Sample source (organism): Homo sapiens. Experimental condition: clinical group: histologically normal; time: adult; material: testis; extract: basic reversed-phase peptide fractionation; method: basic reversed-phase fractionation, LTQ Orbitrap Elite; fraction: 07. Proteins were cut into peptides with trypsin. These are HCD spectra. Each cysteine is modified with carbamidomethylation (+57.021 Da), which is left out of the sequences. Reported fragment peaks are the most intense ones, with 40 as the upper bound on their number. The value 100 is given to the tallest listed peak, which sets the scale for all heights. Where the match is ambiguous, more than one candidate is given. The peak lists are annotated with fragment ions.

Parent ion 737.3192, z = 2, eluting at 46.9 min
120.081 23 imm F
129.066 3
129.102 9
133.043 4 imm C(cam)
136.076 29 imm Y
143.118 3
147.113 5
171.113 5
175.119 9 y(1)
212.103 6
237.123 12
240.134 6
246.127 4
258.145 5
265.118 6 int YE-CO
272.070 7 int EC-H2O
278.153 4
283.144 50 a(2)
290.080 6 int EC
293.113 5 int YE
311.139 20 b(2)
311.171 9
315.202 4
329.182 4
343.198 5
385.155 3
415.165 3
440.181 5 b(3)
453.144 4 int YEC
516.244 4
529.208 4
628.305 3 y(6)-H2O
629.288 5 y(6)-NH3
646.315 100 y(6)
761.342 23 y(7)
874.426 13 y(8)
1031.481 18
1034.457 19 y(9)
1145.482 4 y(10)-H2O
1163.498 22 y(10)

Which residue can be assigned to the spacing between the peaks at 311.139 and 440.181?
The residue matching the gap of 129.042 is glutamate (E), residue mass 129.043.

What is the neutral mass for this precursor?
The m/z less the proton mass (1.00728), all multiplied by 2, is 1472.624 Da.

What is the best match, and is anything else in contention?
FYECIDPTSGER (confidence 0.99)